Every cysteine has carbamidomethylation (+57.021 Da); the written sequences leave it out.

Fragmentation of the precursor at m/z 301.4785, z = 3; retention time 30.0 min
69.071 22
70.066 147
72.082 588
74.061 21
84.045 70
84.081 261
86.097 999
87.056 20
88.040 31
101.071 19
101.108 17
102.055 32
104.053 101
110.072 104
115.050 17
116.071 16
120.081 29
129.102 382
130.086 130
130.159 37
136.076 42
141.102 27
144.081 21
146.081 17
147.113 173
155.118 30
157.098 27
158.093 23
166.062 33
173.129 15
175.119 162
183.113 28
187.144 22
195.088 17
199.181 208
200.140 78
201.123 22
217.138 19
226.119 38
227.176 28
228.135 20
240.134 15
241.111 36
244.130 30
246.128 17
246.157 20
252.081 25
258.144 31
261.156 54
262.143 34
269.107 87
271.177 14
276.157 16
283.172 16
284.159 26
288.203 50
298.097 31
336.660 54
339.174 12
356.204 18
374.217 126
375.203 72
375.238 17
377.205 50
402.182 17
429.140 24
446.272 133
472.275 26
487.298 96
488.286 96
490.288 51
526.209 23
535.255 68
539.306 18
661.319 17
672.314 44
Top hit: VMHCLDK
P(correct): 0.98
Modifications: only the fixed ones; Formula: C37H63N11O11S2; Precursor error: -1.5 ppm; Explained intensity: 59%; Observed mass: 901.414 Da; Residues the ladder does not order: C4-L5
Peak assignments:
  147.113 y1
  74.061 y1^2
  262.143 y2
  535.255 y4
  672.314 y5
  336.660 y5^2
  402.182 y6^2
  129.102 y1-H2O
  130.086 y1-NH3
  244.130 y2-H2O
  241.111 int(MH-CO)
  269.107 int(MH)
  298.097 int(HC)
  429.140 int(MHC)
  526.209 int(HCLD)
  72.082 imm V
  84.081 imm K-NH3
  86.097 imm L/I
  88.040 imm D
  101.108 imm K
  104.053 imm M
  110.072 imm H

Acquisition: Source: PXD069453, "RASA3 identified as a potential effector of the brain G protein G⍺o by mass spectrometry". Sample from Mus musculus. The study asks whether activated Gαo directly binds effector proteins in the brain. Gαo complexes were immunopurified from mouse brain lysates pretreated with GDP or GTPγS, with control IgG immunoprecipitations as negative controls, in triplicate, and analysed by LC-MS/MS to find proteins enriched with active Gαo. The sample: material: whole brain lysate immunoprecipitate; treatment: control IgG IP; extract: gel plug in-gel tryptic digest. Proteolysis: trypsin. The mass spectrometer used for acquisition was Q Exactive Plus.